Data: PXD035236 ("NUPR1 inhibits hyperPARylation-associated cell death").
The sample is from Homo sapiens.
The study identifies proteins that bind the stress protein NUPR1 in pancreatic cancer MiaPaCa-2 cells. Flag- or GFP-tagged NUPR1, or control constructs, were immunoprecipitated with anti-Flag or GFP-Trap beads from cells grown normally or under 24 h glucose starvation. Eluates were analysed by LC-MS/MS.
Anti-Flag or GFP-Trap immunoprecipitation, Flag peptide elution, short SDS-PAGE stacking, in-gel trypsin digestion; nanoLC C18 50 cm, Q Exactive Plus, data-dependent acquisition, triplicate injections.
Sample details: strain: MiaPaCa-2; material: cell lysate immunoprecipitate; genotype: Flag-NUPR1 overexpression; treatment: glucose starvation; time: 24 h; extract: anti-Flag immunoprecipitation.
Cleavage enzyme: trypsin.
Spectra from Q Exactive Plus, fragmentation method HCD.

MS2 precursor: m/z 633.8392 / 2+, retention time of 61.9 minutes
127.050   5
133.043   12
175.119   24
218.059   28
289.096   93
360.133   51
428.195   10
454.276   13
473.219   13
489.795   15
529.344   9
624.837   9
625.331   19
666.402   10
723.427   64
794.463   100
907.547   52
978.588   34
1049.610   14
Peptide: C(cam)GAALAGHQLIR 99%
Modified residues: carbamidomethylation on C1
Formula: C53H91N19O15S
Precursor mass error: -1.9 ppm
Explained intensity: 97%
Bond coverage: 8 of 11
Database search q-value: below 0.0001
From protein: DNA-dependent protein kinase catalytic subunit (PRKDC, P78527)
Residues: 25-36
Taxon: Homo sapiens
Precursor neutral mass: 1265.664 Da
Order taken from the database: C1-G2, Q9-I11
Annotation: y1 175.119, y4 529.344, y5 666.402, y6 723.427, y7 794.463, y8 907.547, y8^2 454.276, y9 978.588, y9^2 489.795, y10 1049.610, b2 218.059, b3 289.096, b4 360.133, b5 473.219, a1 133.043, precursor-18^2 624.837, precursor-17^2 625.331